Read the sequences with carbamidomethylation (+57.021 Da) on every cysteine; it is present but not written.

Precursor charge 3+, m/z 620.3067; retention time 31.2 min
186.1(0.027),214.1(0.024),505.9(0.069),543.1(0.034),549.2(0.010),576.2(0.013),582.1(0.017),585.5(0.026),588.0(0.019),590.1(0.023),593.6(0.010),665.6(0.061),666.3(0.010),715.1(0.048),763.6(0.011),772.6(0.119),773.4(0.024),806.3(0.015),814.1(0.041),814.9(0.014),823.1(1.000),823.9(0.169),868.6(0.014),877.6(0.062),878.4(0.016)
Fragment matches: y14++ at 772.6, y15++ +T at 823.1, b2 +NV at 214.1, y6-H2O at 585.5, a2 at 186.1
Shortlist: {"NVTDVVN(+0.98)TCHDAGISKK": "30%", "NVTDVVNTCHDAGISKK via the M+1 peak": "30%", "N(+0.98)VTDVVNTCHDAGISKK": "10%"}
Precursor neutral mass: 1857.898 Da

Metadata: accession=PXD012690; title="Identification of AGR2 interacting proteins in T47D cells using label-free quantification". Species of origin: Homo sapiens. The sample: strain: T47D; material: cell lysate pull-down eluate; medium: DMEM high glucose with 10% fetal bovine serum. Protease used: trypsin. Instrument: LTQ Orbitrap Velos, CID. Expect fragment mass errors of up to 0.5 m/z.